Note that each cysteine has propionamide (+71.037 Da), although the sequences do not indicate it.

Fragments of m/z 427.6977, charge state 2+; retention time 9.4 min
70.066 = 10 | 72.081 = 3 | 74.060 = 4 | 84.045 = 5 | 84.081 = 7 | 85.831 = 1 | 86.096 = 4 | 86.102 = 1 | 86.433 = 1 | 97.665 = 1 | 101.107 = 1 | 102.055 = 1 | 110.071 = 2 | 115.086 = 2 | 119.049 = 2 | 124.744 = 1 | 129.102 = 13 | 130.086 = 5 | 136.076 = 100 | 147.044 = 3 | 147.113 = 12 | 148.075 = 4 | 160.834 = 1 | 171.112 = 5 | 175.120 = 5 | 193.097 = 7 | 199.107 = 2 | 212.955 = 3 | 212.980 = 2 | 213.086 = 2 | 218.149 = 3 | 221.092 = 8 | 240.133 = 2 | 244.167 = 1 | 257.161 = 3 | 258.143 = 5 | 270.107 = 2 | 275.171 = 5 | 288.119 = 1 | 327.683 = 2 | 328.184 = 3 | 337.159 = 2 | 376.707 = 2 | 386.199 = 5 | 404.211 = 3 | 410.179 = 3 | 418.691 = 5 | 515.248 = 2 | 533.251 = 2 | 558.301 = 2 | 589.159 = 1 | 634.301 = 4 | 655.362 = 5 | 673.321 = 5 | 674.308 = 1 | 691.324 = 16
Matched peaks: 74.060 imm. T, 84.045 imm. E-H2O, 84.081 imm. K-NH3, 101.107 imm. K, 102.055 imm. E, 129.102 y1-H2O, 130.086 y1-NH3, 136.076 imm. Y, 147.113 y1, 193.097 a2, 221.092 b2, 257.161 y2-H2O, 258.143 y2-NH3, 270.107 internal-GTE-H2O, 275.171 y2, 288.119 internal-GTE, 337.159 y6-H2O++, 386.199 y3-H2O, 404.211 y3, 418.691 p-H2O++, 515.248 y4-H2O, 533.251 y4, 634.301 y5, 673.321 y6-H2O, 691.324 y6
Best hit: YGTEEQK
Est. probability: 0.99
Calculated monoisotopic mass: 853.3818 Da | Mass error: -1.1 ppm | Intensity explained: 73% | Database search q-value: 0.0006 | Observed mass: 853.381 Da

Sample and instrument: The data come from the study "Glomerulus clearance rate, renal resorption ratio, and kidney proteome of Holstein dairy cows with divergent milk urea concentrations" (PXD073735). Source species: Bos taurus. Experimental condition: strain: German Holstein; material: kidney cortex and medulla; medium: total mixed ration, 15% crude protein. Enzyme: trypsin. The data come from Q Exactive HF.